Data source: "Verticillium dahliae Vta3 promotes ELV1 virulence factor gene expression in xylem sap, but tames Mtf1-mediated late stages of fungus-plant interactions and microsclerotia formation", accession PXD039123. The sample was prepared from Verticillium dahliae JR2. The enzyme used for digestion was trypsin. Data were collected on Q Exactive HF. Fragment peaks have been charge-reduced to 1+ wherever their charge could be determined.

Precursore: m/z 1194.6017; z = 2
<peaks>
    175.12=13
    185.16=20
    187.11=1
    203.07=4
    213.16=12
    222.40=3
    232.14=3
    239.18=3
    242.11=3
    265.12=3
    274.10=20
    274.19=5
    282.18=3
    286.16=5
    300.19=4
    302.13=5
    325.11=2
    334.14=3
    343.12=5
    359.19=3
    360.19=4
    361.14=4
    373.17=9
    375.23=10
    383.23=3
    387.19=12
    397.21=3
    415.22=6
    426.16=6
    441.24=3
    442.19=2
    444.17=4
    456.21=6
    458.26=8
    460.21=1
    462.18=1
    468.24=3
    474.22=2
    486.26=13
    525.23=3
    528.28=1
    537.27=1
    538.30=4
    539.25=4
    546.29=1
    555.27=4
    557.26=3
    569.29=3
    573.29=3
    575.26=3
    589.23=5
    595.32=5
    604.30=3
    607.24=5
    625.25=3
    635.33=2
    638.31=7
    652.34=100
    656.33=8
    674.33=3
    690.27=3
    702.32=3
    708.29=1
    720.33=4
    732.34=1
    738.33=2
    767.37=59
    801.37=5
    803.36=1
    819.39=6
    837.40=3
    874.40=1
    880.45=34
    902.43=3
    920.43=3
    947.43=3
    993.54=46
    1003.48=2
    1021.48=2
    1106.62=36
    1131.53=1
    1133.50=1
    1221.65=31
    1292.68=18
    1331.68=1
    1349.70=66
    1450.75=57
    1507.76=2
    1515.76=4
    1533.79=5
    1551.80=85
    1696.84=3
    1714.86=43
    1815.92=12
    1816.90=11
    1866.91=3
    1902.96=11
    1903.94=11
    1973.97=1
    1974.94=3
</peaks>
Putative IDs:
  LVSDASTYTTGADILIDGGYTVR, almost certain, 99%
Chemical formula: C104H166N26O38 | Calculated monoisotopic mass: 2387.1856 Da | Precursor error: +1.3 ppm | Explained intensity: 79% | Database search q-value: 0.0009 | Protein match: L-xylulose reductase (BJF96_g3324, A0A2J8C9H0) | Residues: 243-265 | Observed mass: 2387.189 Da | Order not shown by the fragments: L1-V2
Identified fragments: 652.34 y6, 1551.80 y15, 1349.70 y13, 767.37 y7, 1450.75 y14, 993.54 y9, 1714.86 y16, 1106.62 y10, 880.45 y8, 1221.65 y11, 185.16 a2, 274.10 int SDA, 1292.68 y12, 175.12 y1, 486.26 b5, 1815.92 y17, 213.16 b2, 375.23 y3, 373.17 int VSDA, 656.33 b7-H2O, 458.26 a5, 819.39 b8-H2O, 302.13 int VSD, 595.32 y5, 1533.79 y15-H2O, 274.19 y2, 203.07 int SD, 538.30 y4, 555.27 b6-H2O, 300.19 b3, 573.29 b6, 674.33 b7, 468.24 b5-H2O, 837.40 b8, 265.12 int TY, 920.43 b9-H2O, 282.18 b3-H2O, 397.21 b4-H2O, 1696.84 y16-H2O, 1021.48 b10-H2O, 1973.97 y19, 187.11 int VS